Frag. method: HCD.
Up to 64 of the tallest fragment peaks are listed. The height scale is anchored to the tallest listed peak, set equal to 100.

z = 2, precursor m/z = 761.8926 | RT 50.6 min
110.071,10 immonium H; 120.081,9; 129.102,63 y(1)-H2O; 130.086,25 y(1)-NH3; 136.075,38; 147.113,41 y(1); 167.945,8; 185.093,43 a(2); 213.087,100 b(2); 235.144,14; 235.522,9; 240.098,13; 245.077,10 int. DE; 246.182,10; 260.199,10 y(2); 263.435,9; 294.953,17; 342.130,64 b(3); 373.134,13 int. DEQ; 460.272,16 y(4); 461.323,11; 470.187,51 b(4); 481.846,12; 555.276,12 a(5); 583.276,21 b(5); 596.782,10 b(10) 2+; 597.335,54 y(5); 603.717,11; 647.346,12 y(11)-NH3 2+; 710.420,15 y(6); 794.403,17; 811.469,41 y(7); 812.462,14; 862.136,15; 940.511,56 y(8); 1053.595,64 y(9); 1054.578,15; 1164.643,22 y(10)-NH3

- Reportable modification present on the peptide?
  No reportable modification.

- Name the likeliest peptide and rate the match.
  PDEQLETLHEALK (confident, 99%)

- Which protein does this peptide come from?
  N-chimaerin (CHN1, P15882), residues 372 to 384.

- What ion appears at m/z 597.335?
  Peak m/z 597.335 -> y(5): the last 5 residues (HEALK), charge 1+.

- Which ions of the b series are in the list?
  b2, b3, b4, b5 and b10.

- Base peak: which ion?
  The ion b(2) accounts for m/z 213.087: the first 2 residues (PD), charge 1+.